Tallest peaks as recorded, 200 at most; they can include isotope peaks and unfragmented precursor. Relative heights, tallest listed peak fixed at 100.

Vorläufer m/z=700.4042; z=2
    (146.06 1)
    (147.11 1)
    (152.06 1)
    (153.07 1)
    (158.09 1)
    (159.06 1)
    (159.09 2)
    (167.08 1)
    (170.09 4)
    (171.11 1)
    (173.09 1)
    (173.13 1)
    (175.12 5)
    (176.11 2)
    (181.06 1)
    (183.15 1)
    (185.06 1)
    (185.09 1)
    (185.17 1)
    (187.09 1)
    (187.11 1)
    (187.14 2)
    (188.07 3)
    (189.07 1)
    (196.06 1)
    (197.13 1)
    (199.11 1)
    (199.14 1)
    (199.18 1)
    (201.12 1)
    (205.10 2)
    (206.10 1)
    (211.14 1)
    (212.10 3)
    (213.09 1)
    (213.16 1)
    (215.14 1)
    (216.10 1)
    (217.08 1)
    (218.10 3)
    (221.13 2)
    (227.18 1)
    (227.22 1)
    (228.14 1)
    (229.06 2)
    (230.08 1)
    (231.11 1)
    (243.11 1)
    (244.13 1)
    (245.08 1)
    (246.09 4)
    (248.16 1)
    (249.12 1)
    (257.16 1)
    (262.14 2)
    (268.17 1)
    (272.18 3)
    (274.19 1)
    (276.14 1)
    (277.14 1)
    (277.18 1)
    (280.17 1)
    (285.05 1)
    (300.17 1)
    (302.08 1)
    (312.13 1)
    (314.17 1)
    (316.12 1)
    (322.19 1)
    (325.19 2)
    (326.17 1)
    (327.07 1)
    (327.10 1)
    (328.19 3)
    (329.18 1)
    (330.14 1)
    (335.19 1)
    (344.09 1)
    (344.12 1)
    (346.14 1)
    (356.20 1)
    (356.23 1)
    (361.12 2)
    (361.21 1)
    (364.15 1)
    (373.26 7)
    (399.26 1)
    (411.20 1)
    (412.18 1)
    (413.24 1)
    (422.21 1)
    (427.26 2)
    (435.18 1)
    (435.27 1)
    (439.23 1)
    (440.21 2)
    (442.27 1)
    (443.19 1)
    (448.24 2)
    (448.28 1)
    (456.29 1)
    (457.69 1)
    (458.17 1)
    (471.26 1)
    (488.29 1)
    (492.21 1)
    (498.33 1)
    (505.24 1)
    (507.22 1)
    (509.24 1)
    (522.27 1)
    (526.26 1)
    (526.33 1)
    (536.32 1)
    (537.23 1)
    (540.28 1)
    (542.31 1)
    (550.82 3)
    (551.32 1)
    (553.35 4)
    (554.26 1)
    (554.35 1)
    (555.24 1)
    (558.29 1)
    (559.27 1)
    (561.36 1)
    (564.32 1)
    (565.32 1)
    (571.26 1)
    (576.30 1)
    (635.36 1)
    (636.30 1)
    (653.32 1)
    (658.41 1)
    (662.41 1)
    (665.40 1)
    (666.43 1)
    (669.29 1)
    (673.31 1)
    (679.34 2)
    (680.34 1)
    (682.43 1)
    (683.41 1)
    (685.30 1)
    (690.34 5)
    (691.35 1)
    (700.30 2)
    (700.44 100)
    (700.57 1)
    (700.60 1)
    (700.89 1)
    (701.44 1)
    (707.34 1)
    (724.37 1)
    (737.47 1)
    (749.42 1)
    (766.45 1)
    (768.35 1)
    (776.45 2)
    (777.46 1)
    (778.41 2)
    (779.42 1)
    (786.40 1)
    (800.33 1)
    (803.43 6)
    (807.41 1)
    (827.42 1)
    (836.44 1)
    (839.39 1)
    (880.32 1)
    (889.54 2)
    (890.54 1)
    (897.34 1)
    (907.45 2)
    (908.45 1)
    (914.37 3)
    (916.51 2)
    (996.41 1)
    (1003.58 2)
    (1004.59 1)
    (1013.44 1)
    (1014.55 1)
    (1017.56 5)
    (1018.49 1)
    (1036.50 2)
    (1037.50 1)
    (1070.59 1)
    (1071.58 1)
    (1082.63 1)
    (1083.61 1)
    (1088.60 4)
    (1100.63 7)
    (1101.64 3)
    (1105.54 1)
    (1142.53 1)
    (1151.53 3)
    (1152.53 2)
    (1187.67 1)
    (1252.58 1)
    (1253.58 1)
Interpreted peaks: 147.11 is y1, 159.09 is imm W, 248.16 is y2, 272.18 is a2, 300.17 is b2, 335.19 is y3, 448.28 is y4, 542.31 is y10-NH3²⁺, 550.82 is y10²⁺, 551.32 is y10²⁺ M+1, 561.36 is y5, 662.41 is y6, 776.45 is y7, 777.46 is y7 M+1, 889.54 is y8, 890.54 is y8 M+1, 1003.58 is y9, 1004.59 is y9 M+1, 1082.63 is y10-H2O, 1083.61 is y10-NH3, 1100.63 is y10, 1101.64 is y10 M+1
Proposed sequence: IWPNINTLLSTK - 99%
Calculated mass: 1398.7871 Da | Intensity explained: 11% | Source protein: Adenylate kinase 4, mitochondrial (ak4, Q6NUY0) | Residues whose order the peaks leave open: I1-W2
Further peaks fit a co-eluting peptide: NMDPLNDNVATLLNQSVDK, 3+, precursor 701.01. Ions: 246.09 is b2, 262.14 is y2, 361.12 is b3, 361.21 is y3, 448.24 is y4, 458.17 is b4, 571.26 is b5, 576.30 is y5, 685.30 is b6, 690.34 is y6, 800.33 is b7, 803.43 is y7, 914.37 is b8, 916.51 is y8, 1013.44 is b9, 1017.56 is y9, 1088.60 is y10, 1187.67 is y11

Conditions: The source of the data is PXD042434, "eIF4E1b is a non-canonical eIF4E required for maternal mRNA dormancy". The sample was prepared from Danio rerio. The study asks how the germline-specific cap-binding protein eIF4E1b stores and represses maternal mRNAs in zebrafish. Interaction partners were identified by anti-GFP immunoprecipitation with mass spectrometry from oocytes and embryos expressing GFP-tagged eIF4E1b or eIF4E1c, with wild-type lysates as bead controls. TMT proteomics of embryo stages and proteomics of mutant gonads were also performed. Digestion enzyme: trypsin. Fragmentation type: HCD.